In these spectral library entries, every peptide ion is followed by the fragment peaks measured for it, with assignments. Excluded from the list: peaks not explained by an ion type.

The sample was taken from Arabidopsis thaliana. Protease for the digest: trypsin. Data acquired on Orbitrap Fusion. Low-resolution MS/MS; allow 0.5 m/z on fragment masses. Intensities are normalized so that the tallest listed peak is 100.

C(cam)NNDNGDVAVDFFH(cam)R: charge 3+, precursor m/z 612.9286
'778.4': 100.0 [y5],
'948.5': 53.5 [y7],
'877.5': 51.0 [y6],
'790.2': 41.8 [b7],
'779.4': 39.2 [y5 isotope],
'663.2': 38.6 [y4],
'949.6': 37.9 [y7 isotope],
'516.3': 35.2 [y3],
'524.5': 30.4 [y8++],
'878.4': 29.5 [y6 isotope],
'332.1': 28.6 [y4++],
'610.3': 28.5 [y10++],
'175.1': 27.4 [y1],
'486.2': 25.0 [b4-H2O],
'275.1': 23.5 [b2],
'185.1': 21.5 [y2++],
'781.9': 20.3 [y13++],
'369.1': 20.2 [y2]
Assignment confidence: good, 90%

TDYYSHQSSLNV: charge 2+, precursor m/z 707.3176
'136.1': 100.0 [imm(Y)],
'217.0': 76.3 [b2],
'232.0': 69.0 [y2],
'1164.5': 46.2 [b10-H2O],
'895.4': 44.2 [b7],
'1051.4': 43.0 [b9-H2O],
'380.1': 36.7 [b3],
'189.0': 34.5 [a2],
'1034.5': 32.9 [y9],
'982.4': 27.2 [b8],
'767.3': 26.9 [b6],
'1069.4': 25.4 [b9],
'1165.6': 25.1 [b10-H2O isotope],
'896.4': 24.8 [b7 isotope],
'1296.5': 22.3 [b11],
'1182.5': 21.8 [b10],
'698.6': 19.3 [parent-H2O++],
'784.4': 19.3 [y7],
'964.4': 16.8 [b8-H2O],
'983.4': 14.6 [b8 isotope],
'871.4': 14.6 [y8],
'1279.4': 13.1 [b11-NH3]
Assignment confidence: firm, 99%